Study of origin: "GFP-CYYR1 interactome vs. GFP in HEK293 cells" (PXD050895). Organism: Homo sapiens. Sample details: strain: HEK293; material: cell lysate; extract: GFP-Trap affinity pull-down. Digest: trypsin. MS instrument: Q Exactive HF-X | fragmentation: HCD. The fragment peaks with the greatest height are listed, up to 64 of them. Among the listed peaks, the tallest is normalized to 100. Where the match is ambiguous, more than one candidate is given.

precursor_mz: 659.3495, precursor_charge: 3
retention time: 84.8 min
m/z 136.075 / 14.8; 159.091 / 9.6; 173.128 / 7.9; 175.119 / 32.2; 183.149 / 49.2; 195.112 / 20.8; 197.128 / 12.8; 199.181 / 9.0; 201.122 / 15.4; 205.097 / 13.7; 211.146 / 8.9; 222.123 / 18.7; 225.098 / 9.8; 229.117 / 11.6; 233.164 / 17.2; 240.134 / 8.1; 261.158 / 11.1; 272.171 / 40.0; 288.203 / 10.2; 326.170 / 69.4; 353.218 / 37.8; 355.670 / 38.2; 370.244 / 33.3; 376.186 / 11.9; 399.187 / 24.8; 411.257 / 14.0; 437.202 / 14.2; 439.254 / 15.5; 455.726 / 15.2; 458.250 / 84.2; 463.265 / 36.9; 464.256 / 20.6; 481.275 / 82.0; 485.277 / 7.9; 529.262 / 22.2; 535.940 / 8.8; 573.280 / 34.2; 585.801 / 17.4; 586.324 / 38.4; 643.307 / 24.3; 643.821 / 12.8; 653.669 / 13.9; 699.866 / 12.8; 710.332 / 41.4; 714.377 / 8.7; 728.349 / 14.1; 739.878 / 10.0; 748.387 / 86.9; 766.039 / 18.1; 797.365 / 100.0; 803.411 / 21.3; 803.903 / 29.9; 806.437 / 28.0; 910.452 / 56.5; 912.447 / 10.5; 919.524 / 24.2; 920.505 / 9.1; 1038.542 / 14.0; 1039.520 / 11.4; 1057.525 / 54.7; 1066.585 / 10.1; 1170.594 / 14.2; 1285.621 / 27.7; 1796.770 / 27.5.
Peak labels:
immonium W: 159.091
internal-LS-28: 173.128
y1: 175.119
a2: 197.128
internal-LS: 201.122
internal-SH: 225.098
internal-ID: 229.117
internal-IF-28: 233.164
internal-IF: 261.158
y2: 272.171
internal-PID: 326.170
b3: 353.218
y5(2+): 355.670
internal-LKQ: 370.244
internal-DIF: 376.186
y6(2+): 399.187
internal-PIDI: 439.254
y7(2+): 455.726
y3: 458.250
b4-18: 463.265
b4-17: 464.256
b4: 481.275
y8(2+): 529.262
y4: 573.280
y9(2+): 585.801
internal-PIDIF: 586.324
y10(2+): 643.307
parent-17(3+): 653.669
y11(2+): 699.866
y5: 710.332
y12-17(2+): 739.878
y12(2+): 748.387
y6: 797.365
y13-18(2+): 803.411
y13-17(2+): 803.903
b7: 806.437
y7: 910.452
b8: 919.524
y8-18: 1039.520
y8: 1057.525
b9: 1066.585
y9: 1170.594
y10: 1285.621
Best hit: (pyro)-QLKQPIDIFLSHDWPR
Match probability: 0.95
Formula: C93H138N24O24; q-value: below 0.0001; Protein match: Lariat debranching enzyme (DBR1, Q9UK59); Protein positions: 163-178; Order taken from the database: Q1-K3